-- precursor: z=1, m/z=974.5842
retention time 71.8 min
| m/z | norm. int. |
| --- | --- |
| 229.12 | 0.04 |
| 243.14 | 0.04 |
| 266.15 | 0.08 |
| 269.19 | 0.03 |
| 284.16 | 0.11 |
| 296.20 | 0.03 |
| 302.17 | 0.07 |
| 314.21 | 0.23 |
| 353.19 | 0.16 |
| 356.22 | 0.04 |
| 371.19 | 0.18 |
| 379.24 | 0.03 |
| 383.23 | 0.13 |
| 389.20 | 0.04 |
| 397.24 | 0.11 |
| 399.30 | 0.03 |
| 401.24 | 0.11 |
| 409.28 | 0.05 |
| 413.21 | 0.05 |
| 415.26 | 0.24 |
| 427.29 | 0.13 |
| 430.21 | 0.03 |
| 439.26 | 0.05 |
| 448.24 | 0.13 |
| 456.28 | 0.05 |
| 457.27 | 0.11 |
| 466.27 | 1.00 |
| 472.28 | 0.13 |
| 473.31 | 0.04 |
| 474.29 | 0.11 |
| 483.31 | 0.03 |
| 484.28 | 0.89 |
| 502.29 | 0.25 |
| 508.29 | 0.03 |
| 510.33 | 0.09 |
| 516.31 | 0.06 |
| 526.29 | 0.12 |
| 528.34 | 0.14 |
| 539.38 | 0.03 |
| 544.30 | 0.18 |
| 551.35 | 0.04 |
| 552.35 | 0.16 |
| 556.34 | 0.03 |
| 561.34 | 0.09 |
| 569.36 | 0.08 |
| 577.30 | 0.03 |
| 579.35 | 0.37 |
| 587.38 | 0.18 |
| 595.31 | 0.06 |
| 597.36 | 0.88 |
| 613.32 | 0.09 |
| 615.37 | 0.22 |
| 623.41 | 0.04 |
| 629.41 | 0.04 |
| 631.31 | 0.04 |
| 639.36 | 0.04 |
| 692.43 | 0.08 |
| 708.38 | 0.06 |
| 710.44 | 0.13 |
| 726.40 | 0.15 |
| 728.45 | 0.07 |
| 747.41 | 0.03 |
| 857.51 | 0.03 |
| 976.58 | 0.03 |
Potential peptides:
* SLISTILEV: 99%
Calculated mass: 973.5696 Da | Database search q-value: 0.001 | Protein match: Phospholipase A-2-activating protein (PLAA, Q9Y263) | Location: 727-735 | Organism: Homo sapiens | Precursor neutral mass: 973.577 Da | Residues the ladder does not order: S1-I3
Assignments:
  473.31 y4
  314.21 b3
  401.24 b4
  502.29 b5
  615.37 b6
  728.45 b7
  857.51 b8
  229.12 y2-H2O
  556.34 y5-H2O
  383.23 b4-H2O
  484.28 b5-H2O
  597.36 b6-H2O
  710.44 b7-H2O
  474.29 a5
  587.38 a6
  284.16 int(IST-H2O)
  302.17 int(IST)
  356.22 int(ILE)
  415.26 int(LIST)
  457.27 int(TILE)

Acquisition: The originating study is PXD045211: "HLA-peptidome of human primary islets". Taxonomy: Homo sapiens. The sample: material: pancreatic islets; clinical group: non-diabetic donor; treatment: none (untreated); extract: HLA class I-bound peptides (W6/32 immunoprecipitation). No protease was used to prepare these peptides. Measurements were performed with timsTOF SCP as the instrument.